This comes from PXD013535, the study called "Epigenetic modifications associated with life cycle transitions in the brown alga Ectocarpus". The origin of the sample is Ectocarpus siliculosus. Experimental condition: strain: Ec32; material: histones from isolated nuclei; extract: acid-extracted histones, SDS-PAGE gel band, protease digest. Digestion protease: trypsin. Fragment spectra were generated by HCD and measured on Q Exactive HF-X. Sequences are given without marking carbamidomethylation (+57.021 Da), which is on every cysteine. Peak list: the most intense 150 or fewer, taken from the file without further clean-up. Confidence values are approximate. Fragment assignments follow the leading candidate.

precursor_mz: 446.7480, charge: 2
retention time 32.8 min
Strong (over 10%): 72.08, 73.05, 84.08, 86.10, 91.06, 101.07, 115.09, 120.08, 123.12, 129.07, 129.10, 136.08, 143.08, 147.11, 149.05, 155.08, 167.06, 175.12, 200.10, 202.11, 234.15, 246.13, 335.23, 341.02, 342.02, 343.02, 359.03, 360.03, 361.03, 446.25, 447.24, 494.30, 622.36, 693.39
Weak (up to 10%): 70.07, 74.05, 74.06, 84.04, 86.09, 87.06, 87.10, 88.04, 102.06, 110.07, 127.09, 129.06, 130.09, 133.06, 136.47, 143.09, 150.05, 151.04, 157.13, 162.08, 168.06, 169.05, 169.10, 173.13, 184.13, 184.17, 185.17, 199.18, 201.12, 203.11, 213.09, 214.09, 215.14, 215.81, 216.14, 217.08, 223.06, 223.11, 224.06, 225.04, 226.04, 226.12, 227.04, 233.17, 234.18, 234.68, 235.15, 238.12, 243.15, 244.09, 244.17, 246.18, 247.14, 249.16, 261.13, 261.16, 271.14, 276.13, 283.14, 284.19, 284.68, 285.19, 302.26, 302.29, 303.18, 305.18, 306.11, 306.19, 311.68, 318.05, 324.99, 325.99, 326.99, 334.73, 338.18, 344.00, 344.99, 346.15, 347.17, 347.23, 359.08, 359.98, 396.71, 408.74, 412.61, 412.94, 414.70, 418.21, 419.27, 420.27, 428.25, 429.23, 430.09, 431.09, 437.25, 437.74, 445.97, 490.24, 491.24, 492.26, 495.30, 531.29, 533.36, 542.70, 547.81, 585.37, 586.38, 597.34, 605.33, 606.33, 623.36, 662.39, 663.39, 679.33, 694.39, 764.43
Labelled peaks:
y1: 147.11
y2: 234.15
y3: 347.23
y4: 494.30
y5: 622.36
y5++: 311.68
y6: 693.39
y7: 764.43
b2: 129.07
b3: 200.10
b4: 271.14
y1-H2O: 129.10
y1-NH3: 130.09
y2-H2O: 216.14
y5-NH3: 605.33
a2: 101.07
a4: 243.15
prec-H2O++: 437.74
int AQF: 347.17
int AAQF: 418.21
imm Q-NH3: 84.04
imm K-NH3: 84.08
imm L/I: 86.10
imm F: 120.08
imm L/I M+1: 87.10
y2 M+1: 235.15
y4 M+1: 495.30
y5-NH3 M+1: 606.33
y5 M+1: 623.36
y6 M+1: 694.39
Top candidate: GAAAQFISK
P(correct): 0.99
Other candidates: none
Chemical formula: C40H65N11O12; Intensity explained: 31%; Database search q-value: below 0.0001; Taxon: Ectocarpus siliculosus; Observed mass: 891.481 Da